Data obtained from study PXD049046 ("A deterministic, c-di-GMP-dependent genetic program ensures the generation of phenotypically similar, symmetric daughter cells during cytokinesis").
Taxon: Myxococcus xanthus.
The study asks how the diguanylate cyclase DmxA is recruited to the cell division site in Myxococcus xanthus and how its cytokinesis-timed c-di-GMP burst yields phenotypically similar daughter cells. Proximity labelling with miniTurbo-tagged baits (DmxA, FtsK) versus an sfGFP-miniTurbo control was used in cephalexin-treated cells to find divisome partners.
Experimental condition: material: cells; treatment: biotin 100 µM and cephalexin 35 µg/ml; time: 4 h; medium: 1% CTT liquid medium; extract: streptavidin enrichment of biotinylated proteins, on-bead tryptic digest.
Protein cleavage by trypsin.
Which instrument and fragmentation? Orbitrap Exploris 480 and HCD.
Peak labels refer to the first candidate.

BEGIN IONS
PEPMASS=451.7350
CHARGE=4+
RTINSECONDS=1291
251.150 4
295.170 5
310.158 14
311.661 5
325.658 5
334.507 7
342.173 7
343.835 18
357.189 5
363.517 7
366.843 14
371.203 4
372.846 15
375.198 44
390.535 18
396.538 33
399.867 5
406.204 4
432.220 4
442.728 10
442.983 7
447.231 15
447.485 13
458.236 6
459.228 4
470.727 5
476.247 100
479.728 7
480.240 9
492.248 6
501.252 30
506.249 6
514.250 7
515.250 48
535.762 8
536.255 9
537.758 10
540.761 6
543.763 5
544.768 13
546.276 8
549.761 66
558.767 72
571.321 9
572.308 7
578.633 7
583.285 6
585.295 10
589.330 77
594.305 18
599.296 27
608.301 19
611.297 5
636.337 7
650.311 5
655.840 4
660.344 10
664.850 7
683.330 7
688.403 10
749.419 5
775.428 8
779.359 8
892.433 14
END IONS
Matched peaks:
251.150	int(IH)
295.170	y5 2+
325.658	b4 2+
343.835	b7 3+
357.189	y3-H2O
372.846	b8 3+
375.198	y3
447.231	precursor-H2O 4+
447.485	precursor-H2O 4+ M+1
458.236	y4-H2O
476.247	y4
506.249	b7-H2O 2+
515.250	b7 2+
549.761	b8-H2O 2+
558.767	b8 2+
571.321	y5-H2O
572.308	y5-NH3
589.330	y5
599.296	b9-H2O 2+
608.301	b9 2+
650.311	b4
655.840	b10-H2O 2+
664.850	b10 2+
688.403	y6
775.428	y7
779.359	b5
892.433	b6
Proposed peptide: ASK(bio)HEIHSVLTEAR [90%]
Formula: C77H126N24O24S
Calculated monoisotopic mass: 1802.9098 Da
Precursor mass error: +0.6 ppm
Backbone bonds with an ion: 8 of 13
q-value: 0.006
Precursor neutral mass: 1802.911 Da
Cleavage: one end was not made by the enzyme